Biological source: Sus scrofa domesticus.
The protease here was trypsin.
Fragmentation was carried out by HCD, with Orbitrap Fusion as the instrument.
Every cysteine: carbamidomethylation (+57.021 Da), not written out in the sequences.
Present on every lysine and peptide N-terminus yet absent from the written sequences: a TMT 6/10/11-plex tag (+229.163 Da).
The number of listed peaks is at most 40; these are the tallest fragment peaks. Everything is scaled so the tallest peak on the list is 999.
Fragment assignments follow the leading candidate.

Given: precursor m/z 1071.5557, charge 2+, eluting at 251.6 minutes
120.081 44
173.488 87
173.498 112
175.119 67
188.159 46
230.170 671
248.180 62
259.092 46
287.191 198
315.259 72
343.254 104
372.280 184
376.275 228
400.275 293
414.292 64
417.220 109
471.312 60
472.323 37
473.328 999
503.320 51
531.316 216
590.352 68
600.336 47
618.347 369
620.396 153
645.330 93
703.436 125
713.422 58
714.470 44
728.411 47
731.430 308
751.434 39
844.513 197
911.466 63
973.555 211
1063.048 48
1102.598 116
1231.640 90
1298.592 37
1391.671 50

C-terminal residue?
K (lysine).

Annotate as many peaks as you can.
376.275 (y1 +K); 473.328 (y2 +P); 620.396 (y3 +F); 751.434 (y4 +M); 911.466 (y5 +C); 1298.592 (y8 +EEE); 287.191 (b1 +G); 400.275 (b2 +I); 531.316 (b3 +M); 618.347 (b4 +S); 731.430 (b5 +I); 844.513 (b6 +L); 973.555 (b7 +E); 1102.598 (b8 +E); 1231.640 (b9 +E); 1391.671 (b10 +C); 600.336 (b4-H2O); 713.422 (b5-H2O); 372.280 (a2); 503.320 (a3); 590.352 (a4); 703.436 (a5); 1063.048 (p-NH3^2); 259.092 (EE internal); 120.081 (immonium F); 230.170 (tag ion)

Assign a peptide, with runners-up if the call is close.
GIMSILEEECMFPK
Reliability: very strong, 99%
Next best: none

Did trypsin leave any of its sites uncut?
None were missed.